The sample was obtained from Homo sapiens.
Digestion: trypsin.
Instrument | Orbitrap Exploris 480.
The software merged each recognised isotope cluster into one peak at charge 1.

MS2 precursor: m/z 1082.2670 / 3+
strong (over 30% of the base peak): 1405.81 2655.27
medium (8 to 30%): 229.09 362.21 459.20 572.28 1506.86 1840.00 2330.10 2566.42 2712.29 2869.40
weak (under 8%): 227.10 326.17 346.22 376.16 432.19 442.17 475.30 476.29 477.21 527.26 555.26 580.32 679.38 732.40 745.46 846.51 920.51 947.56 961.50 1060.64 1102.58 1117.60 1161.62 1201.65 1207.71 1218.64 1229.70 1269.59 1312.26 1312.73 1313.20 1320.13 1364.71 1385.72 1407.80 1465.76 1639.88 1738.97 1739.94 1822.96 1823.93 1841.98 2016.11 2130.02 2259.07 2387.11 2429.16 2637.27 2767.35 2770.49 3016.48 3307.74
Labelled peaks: 476.29 is y4; 745.46 is y7; 846.51 is y8; 947.56 is y9; 1060.64 is y10; 1207.71 is y11; 1405.81 is y13; 1506.86 is y14; 2016.11 is y19; 2566.42 is y24; 362.21 is b3; 679.38 is b6; 1229.70 is b11; 1639.88 is b15; 1840.00 is b17; 920.51 is b17++; 1822.96 is b17-NH3
Best candidate: VVYIFGPPVKEPPTDVTPTFLTTGVLSTLR
Probability: 90%
Competing matches: none
Theoretical neutral mass: 3243.7795 Da
Mass error: -0.1 ppm
Matched intensity: 31%
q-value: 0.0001
Organism: Homo sapiens
Residues whose order the peaks leave open: V1-Y3, I4-G6, P7-E11, P12-D15, P18-T19, G24-L26, S27-R30